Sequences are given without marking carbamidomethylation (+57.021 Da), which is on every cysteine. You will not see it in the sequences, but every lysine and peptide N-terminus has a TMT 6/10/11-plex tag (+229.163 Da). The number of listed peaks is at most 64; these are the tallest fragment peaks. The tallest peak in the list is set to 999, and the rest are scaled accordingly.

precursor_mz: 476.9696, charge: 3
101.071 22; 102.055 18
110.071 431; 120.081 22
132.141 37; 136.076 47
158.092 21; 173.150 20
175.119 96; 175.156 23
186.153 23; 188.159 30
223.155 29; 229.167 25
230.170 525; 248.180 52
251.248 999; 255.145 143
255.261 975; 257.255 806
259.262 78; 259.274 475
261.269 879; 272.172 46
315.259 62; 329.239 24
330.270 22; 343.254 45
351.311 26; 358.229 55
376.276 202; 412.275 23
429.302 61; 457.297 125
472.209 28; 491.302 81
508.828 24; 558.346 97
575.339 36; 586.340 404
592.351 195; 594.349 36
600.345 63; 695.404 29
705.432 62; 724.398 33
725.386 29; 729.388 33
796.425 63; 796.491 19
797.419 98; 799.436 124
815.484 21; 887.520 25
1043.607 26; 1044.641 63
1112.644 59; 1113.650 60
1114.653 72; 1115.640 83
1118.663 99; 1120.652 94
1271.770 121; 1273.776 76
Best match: LKESQLPR (high)
Modified residues: only the fixed ones; Formula: C58[13C]8H115N15[15N]2O17; Explained intensity: 13%; Organism: Mytilus galloprovincialis; Order not fixed by the main ion series: S4-Q5
Fragment ions:
immonium Q 101.071
immonium E 102.055
y1-NH3 158.092
y1 175.119
whole tag 230.170
y2-NH3 255.145
y2 272.172
a1 315.259
b1 343.254
y5 600.345
y6 729.388
b5 1044.641

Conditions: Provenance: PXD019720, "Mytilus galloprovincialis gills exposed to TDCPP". Organism of origin: Mytilus galloprovincialis. Experimental condition: run type: fraction series; material: gills; mixed conditions: control, solvent control (acetone) and TDCPP 10 µg/L at 7 and 28 days; extract: high pH reversed-phase peptide fraction; fraction: fraction 6. enzyme=trypsin. Mass spectrometer used: LTQ Orbitrap Elite.